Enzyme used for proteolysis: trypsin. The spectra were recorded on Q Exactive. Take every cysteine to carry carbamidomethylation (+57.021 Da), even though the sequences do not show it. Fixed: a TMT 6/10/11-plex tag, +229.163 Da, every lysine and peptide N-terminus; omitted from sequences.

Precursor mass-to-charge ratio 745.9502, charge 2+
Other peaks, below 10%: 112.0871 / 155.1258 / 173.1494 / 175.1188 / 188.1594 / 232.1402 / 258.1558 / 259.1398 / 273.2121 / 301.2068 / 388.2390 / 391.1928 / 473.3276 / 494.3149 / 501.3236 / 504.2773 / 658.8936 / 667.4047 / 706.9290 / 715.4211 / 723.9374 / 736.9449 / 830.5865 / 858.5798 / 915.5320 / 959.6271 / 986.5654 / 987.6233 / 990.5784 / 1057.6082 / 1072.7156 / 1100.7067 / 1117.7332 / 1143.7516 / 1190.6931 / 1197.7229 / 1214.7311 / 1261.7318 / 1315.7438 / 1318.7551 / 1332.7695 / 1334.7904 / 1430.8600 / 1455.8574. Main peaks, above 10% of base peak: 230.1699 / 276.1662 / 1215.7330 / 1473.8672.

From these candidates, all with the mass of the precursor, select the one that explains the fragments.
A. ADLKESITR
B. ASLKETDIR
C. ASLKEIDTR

The answer is C. For the b and y ions, the match counts are 6 for A, 11 for B and 15 for C.

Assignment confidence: 99%
Identified fragments: imm. R-NH3 (112.0871); y1 (175.1188); whole tag (230.1699); y2-H2O (258.1558); y2-NH3 (259.1398); a1 (273.2121); y2 (276.1662); b1 (301.2068); b2 (388.2390); y3 (391.1928); a3 (473.3276); b5++ (494.3149); b3 (501.3236); y4 (504.2773); b8++ (658.8936); internal-KEID (715.4211); precursor-H2O++ (736.9449); a4 (830.5865); b4 (858.5798); a5 (959.6271); b5 (987.6233); y6 (990.5784); a6 (1072.7156); b6 (1100.7067); y8 (1190.6931); b7-H2O (1197.7229); b7 (1215.7330)